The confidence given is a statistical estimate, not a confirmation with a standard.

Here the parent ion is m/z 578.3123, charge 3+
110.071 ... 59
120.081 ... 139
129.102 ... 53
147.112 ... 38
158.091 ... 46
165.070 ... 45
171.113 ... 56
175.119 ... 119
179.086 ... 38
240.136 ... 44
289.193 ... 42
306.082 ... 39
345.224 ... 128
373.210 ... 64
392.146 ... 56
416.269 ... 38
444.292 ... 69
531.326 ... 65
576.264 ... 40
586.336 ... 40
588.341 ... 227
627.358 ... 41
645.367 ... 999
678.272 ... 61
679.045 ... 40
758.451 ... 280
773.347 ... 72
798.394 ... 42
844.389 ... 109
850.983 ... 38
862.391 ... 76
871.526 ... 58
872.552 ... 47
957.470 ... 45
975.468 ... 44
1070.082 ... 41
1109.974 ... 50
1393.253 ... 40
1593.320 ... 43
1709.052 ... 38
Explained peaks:
120.081: imm. F
158.091: a3
171.113: internal-LG
175.119: y1
345.224: y3
392.146: internal-FED
444.292: y4
531.326: y5
588.341: y6
627.358: y7-H2O
645.367: y7
678.272: b7
758.451: y8
773.347: b8-H2O
844.389: b9-H2O
862.391: b9
871.526: y9
957.470: b10-H2O
975.468: b10
Potential peptides:
1. AGGTFEDLALLGGSVGIR 0.99
PTMs: none; Elemental formula: C76H125N21O25; Mass error: -0.3 ppm; Intensity explained: 75%; Bond coverage: 9 of 17; Precursor neutral mass: 1731.915 Da

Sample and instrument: Experimental condition: run type: standard. Peptide fragmentation: HCD. Sample: chemically synthesised peptides.